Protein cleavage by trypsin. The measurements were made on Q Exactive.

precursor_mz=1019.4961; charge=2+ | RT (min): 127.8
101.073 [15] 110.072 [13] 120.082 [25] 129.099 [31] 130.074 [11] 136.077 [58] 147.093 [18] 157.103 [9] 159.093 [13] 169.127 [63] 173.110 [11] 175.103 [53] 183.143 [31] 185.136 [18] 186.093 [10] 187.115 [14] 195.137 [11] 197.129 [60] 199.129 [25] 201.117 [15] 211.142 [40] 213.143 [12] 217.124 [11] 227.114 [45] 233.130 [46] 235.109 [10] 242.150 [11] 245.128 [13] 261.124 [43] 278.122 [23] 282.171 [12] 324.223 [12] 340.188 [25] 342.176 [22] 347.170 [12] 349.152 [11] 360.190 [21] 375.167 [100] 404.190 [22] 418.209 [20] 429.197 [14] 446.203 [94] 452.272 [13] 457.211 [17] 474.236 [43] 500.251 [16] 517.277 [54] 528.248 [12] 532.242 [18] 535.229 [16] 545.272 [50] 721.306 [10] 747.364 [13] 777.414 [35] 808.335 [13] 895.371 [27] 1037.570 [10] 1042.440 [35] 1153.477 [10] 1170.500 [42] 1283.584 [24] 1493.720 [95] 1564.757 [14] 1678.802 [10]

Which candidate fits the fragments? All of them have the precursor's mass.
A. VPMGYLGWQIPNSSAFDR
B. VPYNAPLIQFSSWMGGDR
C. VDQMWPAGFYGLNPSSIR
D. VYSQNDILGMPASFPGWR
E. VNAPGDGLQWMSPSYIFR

Final answer: B, VPYNAPLIQFSSWMGGDR. Matched b and y ion counts: 1 for A, 17 for B, 0 for C, 0 for D and 0 for E.

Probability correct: 99%
Ions assigned:
* 120.08 = immonium F
* 136.08 = immonium Y
* 159.09 = immonium W
* 197.13 = b2
* 347.17 = y3
* 349.15 = internal YNA
* 360.19 = b3
* 375.17 = internal PYN
* 404.19 = y4
* 446.20 = internal PYNA
* 457.21 = b4-17
* 474.24 = b4
* 517.28 = a5
* 528.25 = b5-17
* 535.23 = y5
* 545.27 = b5
* 721.31 = y6
* 747.36 = y13(2+)
* 808.34 = y7
* 895.37 = y8
* 1042.44 = y9
* 1153.48 = y10-17
* 1170.50 = y10
* 1283.58 = y11
* 1493.72 = y13
* 1564.76 = y14
* 1678.80 = y15